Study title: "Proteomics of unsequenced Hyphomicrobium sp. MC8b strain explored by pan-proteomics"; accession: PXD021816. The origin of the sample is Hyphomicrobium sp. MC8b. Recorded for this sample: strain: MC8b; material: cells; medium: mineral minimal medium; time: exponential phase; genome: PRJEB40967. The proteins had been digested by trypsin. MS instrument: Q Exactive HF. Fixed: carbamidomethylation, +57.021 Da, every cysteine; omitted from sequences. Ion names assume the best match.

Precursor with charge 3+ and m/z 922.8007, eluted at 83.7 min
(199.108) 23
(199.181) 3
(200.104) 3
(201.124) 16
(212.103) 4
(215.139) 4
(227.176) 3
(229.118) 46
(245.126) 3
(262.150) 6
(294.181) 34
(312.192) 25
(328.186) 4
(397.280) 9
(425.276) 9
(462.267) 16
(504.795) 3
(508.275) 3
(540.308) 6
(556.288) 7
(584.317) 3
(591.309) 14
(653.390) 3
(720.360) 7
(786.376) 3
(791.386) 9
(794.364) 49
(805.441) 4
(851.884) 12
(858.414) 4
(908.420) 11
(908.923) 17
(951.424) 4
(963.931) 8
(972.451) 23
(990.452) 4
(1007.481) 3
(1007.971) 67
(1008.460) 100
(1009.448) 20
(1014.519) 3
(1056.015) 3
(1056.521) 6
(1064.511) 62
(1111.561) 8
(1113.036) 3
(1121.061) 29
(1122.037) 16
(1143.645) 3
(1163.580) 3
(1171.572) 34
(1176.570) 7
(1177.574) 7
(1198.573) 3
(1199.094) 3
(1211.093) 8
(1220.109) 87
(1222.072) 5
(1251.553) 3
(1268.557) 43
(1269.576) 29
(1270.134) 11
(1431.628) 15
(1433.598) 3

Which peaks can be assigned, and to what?
- y9, 1008.460
- y21^2+, 1220.109
- y17^2+, 1007.971
- y18^2+, 1064.511
- y13^2+, 794.364
- b2, 229.118
- y11, 1268.557
- y20^2+, 1171.572
- int(PTL-H2O), 294.181
- y19^2+, 1121.061
- int(PTL), 312.192
- int(PT), 199.108
- y16^2+, 972.451
- y15^2+ M+1, 908.923
- y4, 462.267
- a2, 201.124
- y12, 1431.628
- y5, 591.309
- y14^2+, 851.884
- y15^2+, 908.420
- y7, 791.386
- int(PTLL), 425.276
- y21-H2O^2+, 1211.093
- y16-NH3^2+, 963.931
- y6, 720.360
- y18-NH3^2+ M+1, 1056.521
- y2, 262.150
- y8, 951.424
- b3, 328.186
- int(TL), 215.139
- int(LL-CO), 199.181
- y2-NH3, 245.126
- b5-H2O, 508.275
- int(AQ), 200.104
- y18-NH3^2+, 1056.015
- int(LL), 227.176
- y11-NH3, 1251.553

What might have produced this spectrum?
LDVPTLLAQLDRYPYGCAEQ(deam)TVSR
Estimated confidence: 0.99

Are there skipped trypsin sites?
1, after R12.

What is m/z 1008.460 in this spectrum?
The ion y9 gives the peak at m/z 1008.460; it corresponds to the last 9 residues (GCAEQTVSR), charge 1+.

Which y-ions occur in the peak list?
y2, y4, y5, y6, y7, y8, y9, y11, y12, y13, y14, y15, y16, y17, y18, y19, y20 and y21.